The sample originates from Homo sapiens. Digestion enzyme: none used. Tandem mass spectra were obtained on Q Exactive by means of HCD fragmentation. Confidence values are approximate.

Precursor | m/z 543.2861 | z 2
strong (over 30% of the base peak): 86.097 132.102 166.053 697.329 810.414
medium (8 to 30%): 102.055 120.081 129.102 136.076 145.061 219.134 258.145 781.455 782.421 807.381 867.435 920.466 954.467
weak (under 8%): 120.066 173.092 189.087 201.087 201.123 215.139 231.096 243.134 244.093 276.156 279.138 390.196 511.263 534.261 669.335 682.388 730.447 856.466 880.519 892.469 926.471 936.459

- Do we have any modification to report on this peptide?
  None to report.

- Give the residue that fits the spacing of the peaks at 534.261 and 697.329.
  The step is 163.068; tyrosine (Y) has residue mass 163.063 and matches it.

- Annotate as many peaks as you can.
  132.10 -> y1 +L, 219.13 -> y2 +S, 276.16 -> y3 +G, 534.26 -> b4, 697.33 -> b5 +Y, 810.41 -> b6 +I, 867.44 -> b7 +G, 954.47 -> b8 +S, 201.12 -> y2-H2O, 258.15 -> y3-H2O, 936.46 -> b8-H2O, 669.34 -> a5, 782.42 -> a6, 926.47 -> a8, 145.06 -> internal-GS, 86.10 -> imm L/I, 102.06 -> imm E, 120.08 -> imm F, 136.08 -> imm Y

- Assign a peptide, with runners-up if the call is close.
  REFTYIGSL
Conf.: 99%